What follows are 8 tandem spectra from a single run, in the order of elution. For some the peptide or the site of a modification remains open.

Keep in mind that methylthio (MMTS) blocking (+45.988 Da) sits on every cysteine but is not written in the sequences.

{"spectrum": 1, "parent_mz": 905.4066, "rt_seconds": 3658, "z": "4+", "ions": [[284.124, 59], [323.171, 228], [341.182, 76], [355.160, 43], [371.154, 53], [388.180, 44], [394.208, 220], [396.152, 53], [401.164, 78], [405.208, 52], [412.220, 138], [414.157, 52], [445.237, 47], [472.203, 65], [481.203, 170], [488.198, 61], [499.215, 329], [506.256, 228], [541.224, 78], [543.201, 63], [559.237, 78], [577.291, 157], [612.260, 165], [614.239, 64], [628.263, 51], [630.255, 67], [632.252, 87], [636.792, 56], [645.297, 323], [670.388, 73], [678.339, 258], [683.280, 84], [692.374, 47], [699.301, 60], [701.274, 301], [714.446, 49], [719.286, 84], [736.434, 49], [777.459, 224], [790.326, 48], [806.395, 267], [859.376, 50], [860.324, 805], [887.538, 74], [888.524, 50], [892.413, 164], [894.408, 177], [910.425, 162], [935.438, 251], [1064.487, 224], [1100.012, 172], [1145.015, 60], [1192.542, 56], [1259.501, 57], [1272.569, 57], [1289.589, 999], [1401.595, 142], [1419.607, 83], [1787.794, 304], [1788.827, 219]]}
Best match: ENSTEASPSTDASAAPAATAPEGSQPQEEQTATTER at M+1
Confidence: strong, 90%
Modifications: none | Cleavages seen: 13 of 35 | Measured neutral mass: 3617.597 Da (M+1 peak) | Order not shown by the fragments: E1-A6, P8-A15, P16-A20, P21-Q25, T34-R36
Fragment ions: y3 (405.21) | y4 (506.26) | y5 (577.29) | y6 (678.34) | y7 (806.40) | y8 (935.44) | y9 (1064.49) | y10 (1192.54) | y11 (1289.59) | y11++ (645.30) | y16 (1787.79) | y16++ (894.41) | y21++ (1100.01) | b6 (632.25) | b7 (719.29) | b15 (1419.61) | y3-NH3 (388.18) | y11-NH3 (1272.57) | y11-NH3++ (636.79) | b4-H2O (414.16) | b5-H2O (543.20) | b6-H2O (614.24) | b7-H2O (701.27) | b13-H2O (1259.50) | b15-H2O (1401.60) | int(PEG) (284.12) | int(PAAT) (341.18) | int(PQE) (355.16) | int(PEGS) (371.15) | int(PSTD) (401.16) | int(PAATA) (412.22) | int(PSTDA) (472.20) | int(EEQT) (488.20) | int(PEGSQ) (499.22) | int(PSTDAS) (559.24) | int(PQEEQ) (612.26)

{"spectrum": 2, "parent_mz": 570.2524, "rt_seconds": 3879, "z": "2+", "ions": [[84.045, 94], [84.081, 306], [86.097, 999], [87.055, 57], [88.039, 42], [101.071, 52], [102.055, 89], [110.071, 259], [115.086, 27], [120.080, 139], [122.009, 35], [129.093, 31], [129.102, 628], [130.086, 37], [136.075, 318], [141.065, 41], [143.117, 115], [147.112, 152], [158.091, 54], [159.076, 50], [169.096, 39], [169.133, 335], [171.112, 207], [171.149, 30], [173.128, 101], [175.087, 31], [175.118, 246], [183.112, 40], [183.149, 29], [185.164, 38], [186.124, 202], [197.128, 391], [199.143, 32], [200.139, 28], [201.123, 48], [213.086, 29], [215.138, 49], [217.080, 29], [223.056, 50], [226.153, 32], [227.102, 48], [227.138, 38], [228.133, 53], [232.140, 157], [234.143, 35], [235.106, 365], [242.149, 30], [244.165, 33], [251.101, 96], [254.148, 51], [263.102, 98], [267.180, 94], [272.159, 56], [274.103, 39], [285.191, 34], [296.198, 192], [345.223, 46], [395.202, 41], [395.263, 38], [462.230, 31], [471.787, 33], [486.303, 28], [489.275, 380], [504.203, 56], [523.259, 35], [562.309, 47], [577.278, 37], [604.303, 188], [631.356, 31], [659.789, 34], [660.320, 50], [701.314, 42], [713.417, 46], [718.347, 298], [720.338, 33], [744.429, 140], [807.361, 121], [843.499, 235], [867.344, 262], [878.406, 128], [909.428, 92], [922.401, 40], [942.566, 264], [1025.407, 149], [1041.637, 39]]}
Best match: LGTCNDGSLGR at M+1
Confidence: very strong, 99%
Modifications: only the fixed ones | Cleavages seen: 9 of 10 | Measured neutral mass: 1138.490 Da (M+1 peak) | Order not shown by the fragments: G7-S8
Fragment ions: y1 (175.12) | y2 (232.14) | y3 (345.22) | y5 (489.28) | y6 (604.30) | y7 (718.35) | y8 (867.34) | y10 (1025.41) | b2 (171.11) | b3 (272.16) | y1-NH3 (158.09) | y7-NH3 (701.31) | y10-H2O++ (504.20) | b3-H2O (254.15) | a2 (143.12) | a3 (244.17) | Imm-L/I (86.10) | Imm-N (87.06) | Imm-D (88.04)

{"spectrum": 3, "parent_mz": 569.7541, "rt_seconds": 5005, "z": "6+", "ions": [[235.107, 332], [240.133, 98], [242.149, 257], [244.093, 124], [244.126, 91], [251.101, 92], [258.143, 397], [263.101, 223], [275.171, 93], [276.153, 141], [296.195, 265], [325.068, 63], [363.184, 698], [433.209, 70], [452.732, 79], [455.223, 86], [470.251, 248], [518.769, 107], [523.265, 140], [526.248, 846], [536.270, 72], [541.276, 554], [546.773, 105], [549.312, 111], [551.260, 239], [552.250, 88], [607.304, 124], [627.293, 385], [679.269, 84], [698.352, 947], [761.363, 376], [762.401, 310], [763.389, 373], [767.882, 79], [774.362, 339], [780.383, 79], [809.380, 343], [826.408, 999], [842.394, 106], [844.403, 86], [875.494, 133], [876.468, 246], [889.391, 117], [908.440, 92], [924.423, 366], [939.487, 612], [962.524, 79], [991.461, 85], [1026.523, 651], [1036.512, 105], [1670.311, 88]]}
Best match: NEDQRPHDYSDMDKFPRPSHADFTYSEK at M+1
Confidence: strong, 90%
Modifications: none | Cleavages seen: 8 of 27 | Measured neutral mass: 3412.481 Da (M+1 peak) | Order not shown by the fragments: N1-E2, D3-D11, M12-A21, E27-K28
Fragment ions: y2 (276.15) | y3 (363.18) | y4 (526.25) | y5 (627.29) | y6 (774.36) | y7 (889.39) | b2 (244.09) | b11++ (679.27) | y2-H2O (258.14)

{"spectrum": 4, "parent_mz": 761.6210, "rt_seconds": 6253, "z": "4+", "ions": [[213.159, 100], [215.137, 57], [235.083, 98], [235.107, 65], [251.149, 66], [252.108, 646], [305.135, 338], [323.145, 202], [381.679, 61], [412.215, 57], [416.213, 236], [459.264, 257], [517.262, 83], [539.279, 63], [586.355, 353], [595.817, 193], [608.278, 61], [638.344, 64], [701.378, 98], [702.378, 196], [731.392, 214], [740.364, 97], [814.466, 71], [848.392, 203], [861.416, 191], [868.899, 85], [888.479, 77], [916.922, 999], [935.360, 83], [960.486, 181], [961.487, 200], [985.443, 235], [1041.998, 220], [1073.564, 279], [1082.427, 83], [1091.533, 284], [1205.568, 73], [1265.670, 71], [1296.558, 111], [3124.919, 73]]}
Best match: HNAPVNEVVIHPNQGELISCDRDGNIR at M+1
Confidence: strong, 90%
Modifications: only the fixed ones | Cleavages seen: 10 of 26 | Measured neutral mass: 3042.455 Da (M+1 peak) | Order not shown by the fragments: H1-N2, P4-N6, P12-Q14, G15-D23, G24-R27
Fragment ions: y4 (459.26) | y16++ (916.92) | y17++ (985.44) | y18++ (1042.00) | y19++ (1091.53) | y21++ (1205.57) | b2 (252.11) | b3 (323.15) | b7++ (381.68) | b8 (861.42) | b9 (960.49) | b10 (1073.56) | b14+++ (517.26) | b2-NH3 (235.08) | b3-H2O (305.14) | int(VI) (213.16) | int(IH) (251.15) | int(PVNEV) (539.28) | int(PVNEVV) (638.34) | b9 M+1 (961.49)

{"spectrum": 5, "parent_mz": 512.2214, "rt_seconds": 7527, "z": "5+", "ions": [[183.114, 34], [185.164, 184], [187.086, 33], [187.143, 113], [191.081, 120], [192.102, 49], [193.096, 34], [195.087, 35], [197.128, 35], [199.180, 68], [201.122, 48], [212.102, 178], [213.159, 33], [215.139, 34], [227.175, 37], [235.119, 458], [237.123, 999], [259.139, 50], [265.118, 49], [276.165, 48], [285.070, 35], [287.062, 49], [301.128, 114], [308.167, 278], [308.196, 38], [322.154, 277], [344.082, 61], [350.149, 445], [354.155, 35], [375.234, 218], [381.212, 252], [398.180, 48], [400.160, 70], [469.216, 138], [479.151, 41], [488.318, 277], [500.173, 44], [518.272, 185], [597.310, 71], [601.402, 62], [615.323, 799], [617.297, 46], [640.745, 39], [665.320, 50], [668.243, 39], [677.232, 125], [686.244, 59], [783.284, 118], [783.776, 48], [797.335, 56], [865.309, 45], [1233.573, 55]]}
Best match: TYCGHGVGEFFHCSPNIPHYAK at M+1
Confidence: weak, 60%
Runners-up: none of these - weak, 40%
Measured neutral mass: 2556.071 Da (M+1 peak)
Fragment ions: y3 (381.21) | y4 (518.27) | y5 (615.32) | y5++ (308.17) | b2 (265.12) | y2-NH3 (201.12) | a2 (237.12) | int(CGH) (344.08) | int(PHY) (398.18) | int(PHYA) (469.22)

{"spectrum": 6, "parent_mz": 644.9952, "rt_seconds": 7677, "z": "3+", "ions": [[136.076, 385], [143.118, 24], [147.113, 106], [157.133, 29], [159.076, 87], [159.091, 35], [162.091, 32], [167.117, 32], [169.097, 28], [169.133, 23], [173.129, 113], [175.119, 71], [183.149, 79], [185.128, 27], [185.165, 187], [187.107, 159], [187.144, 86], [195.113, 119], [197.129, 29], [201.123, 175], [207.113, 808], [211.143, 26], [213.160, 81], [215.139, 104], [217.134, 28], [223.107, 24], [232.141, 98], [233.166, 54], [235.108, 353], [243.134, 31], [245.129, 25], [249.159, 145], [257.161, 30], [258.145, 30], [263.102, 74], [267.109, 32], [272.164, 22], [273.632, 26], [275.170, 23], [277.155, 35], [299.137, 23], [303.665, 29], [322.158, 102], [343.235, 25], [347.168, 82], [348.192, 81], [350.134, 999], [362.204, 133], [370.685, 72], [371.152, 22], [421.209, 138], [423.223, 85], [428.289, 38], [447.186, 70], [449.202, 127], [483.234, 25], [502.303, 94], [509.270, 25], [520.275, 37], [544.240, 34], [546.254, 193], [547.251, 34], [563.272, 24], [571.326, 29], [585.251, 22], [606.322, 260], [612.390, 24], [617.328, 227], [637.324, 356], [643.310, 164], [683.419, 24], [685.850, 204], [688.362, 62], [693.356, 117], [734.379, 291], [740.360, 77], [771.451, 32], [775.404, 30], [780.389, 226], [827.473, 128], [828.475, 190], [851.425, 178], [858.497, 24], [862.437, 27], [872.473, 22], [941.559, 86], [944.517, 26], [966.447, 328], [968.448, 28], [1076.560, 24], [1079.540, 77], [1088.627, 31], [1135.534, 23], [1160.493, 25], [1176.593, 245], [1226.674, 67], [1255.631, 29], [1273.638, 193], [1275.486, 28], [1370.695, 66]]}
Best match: DDIIWLPLDFETNGKR at M+1
Confidence: very weak, 30%
Runners-up: none of these - moderate, 70%
Measured neutral mass: 1931.964 Da (M+1 peak)
Fragment ions: y1 (175.12) | y7 (851.43) | y8 (966.45) | y9 (1079.54) | y10 (1176.59) | y15+++ (606.32) | b5 (643.31) | Imm-W (159.09)

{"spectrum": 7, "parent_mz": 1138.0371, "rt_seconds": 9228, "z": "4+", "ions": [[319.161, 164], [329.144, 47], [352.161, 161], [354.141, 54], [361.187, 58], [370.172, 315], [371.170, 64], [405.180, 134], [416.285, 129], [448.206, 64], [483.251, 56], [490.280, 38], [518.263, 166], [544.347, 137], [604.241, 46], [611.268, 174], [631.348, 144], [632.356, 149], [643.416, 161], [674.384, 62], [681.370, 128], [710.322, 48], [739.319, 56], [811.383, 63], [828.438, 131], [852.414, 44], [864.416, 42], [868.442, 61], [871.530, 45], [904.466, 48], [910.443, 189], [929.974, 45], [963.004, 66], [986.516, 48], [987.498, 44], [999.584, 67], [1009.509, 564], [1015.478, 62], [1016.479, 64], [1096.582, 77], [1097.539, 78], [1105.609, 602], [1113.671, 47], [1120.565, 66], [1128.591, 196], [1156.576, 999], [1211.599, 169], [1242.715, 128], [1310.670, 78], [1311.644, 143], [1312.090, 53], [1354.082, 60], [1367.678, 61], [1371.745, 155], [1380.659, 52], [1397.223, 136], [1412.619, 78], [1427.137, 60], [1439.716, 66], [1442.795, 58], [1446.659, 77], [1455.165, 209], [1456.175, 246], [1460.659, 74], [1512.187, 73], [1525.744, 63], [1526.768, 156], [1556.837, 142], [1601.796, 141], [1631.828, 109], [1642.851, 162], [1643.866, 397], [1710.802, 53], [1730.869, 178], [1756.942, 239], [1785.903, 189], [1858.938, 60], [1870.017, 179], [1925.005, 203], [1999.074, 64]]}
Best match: DNVPFHTVVFPGSQLGTEENWTMLHHLNTTEYLQYEN(deam)GK at M+2
Confidence: strong, 90%
Modifications: deamidation on N37 | Cleavages seen: 17 of 38 | Measured neutral mass: 4548.119 Da (M+2 peak) | Order not shown by the fragments: D1-V3, P4-H6, P11-G12, S13-Q14, G16-H25, H26-L27, N28-E31, N37-K39
Fragment ions: y3 (319.16) | y4 (448.21) | y5 (611.27) | y6 (739.32) | y6++ (370.17) | y7 (852.41) | y8 (1015.48) | y12 (1460.66) | y14 (1710.80) | y24++ (1455.17) | b3 (329.14) | b6 (710.32) | b7 (811.38) | b8 (910.44) | b9 (1009.51) | b10 (1156.58) | b12 (1310.67) | b14 (1525.74) | y24-NH3++ (1446.66) | b13-NH3 (1380.66) | a10 (1128.59) | int(PFHTVV) (681.37) | y8 M+1 (1016.48)

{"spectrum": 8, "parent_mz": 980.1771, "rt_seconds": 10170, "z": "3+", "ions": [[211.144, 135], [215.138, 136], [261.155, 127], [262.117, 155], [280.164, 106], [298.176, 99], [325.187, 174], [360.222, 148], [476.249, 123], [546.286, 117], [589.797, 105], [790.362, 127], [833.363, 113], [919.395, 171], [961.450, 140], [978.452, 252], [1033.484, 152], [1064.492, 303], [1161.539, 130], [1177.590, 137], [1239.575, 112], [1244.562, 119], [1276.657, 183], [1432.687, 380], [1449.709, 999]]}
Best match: VIPSIVQDYFNLVPLNFNNNDFLNK at M+1
Confidence: weak, 60%
Runners-up: none of these - weak, 40%
Measured neutral mass: 2937.509 Da (M+1 peak)
Fragment ions: y2 (261.16) | y8 (978.45) | y10 (1239.58) | y12 (1449.71) | b11 (1276.66) | y12-NH3 (1432.69) | int(IP) (211.14) | int(FN) (262.12) | int(IPS-H2O) (280.16) | int(IPS) (298.18) | int(PLN) (325.19)

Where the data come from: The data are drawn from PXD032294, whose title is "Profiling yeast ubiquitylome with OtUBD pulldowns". The specimen is from Saccharomyces cerevisiae. The sample: material: whole cell lysate, affinity pulldown eluate; medium: YPD; time: mid-exponential phase. Proteolysis: trypsin. Mass spectrometer used: Q Exactive.